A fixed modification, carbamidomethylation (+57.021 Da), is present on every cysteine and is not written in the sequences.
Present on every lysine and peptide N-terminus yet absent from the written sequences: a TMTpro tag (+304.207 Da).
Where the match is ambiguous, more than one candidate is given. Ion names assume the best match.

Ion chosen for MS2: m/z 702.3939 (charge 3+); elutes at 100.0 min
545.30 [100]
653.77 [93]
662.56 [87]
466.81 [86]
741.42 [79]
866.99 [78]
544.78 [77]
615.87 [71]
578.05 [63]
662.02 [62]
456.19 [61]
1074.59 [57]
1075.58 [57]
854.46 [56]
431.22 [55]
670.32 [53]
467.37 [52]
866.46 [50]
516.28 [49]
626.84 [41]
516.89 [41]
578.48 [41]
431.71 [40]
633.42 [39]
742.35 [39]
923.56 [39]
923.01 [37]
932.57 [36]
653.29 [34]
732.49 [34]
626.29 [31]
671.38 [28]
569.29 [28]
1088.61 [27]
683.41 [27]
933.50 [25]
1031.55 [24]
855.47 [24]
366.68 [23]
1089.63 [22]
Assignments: 456.19 -> y(4), 569.29 -> y(5), 670.32 -> y(6), 741.42 -> y(7), 854.46 -> y(8), 1074.59 -> y(10), 633.42 -> b(3), 732.49 -> b(4), 366.68 -> b(4)^2, 932.57 -> b(6), 1031.55 -> b(7), 1088.61 -> b(8), 545.30 -> b(8)^2, 626.84 -> b(9)^2, 671.38 -> y(6) isotope, 742.35 -> y(7) isotope, 855.47 -> y(8) isotope, 933.50 -> b(6) isotope, 1089.63 -> b(8) isotope
Sequence: TNLVEAVGYLATLGSHR, very strong
Modifications: only the fixed ones; Formula: C87[13C]7H154N24[15N]2O28; Monoisotopic mass: 2104.1601 Da; Precursor error: -0.1 ppm; Cleavages seen: 10 of 16; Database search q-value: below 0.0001; Precursor neutral mass: 2104.160 Da

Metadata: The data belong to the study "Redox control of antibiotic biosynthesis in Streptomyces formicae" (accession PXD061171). Source species: Streptomyces formicae. Conditions of this sample: material: whole-cell biomass; medium: SFM agar; time: 5 days growth. Digestion enzyme: trypsin. For these measurements the instrument was Orbitrap Eclipse and fragmentation was done by CID. Low-resolution MS/MS; allow 0.5 m/z on fragment masses.